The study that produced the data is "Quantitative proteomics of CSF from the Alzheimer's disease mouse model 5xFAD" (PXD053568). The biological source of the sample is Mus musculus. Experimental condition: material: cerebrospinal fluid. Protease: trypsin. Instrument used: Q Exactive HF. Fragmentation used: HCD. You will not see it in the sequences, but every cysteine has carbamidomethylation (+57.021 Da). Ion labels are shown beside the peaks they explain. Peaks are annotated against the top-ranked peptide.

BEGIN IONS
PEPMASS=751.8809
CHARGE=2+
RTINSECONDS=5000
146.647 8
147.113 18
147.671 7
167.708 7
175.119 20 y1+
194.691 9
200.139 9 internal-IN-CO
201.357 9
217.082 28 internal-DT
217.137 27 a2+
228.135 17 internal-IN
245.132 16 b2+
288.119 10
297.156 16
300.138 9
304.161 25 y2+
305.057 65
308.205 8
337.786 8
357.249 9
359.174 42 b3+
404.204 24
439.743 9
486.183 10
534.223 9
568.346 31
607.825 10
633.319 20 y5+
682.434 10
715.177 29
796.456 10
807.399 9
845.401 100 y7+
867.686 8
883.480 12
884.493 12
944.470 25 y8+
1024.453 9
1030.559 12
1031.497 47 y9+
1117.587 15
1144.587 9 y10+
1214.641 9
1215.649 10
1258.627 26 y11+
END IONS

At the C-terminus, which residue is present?
Residue: arginine (R).

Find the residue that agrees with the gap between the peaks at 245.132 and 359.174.
Subtraction gives 114.042, which matches the residue mass of asparagine (N) (114.043).

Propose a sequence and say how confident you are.
MINLSVPDTIDER
Match probability: 99%

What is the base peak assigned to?
Identity of m/z 845.401: y7+ - the last 7 residues (PDTIDER), charge 1+.

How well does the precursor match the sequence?
The error is +1.7 ppm relative to the theoretical m/z of 751.8796.

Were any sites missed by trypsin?
No missed cleavages.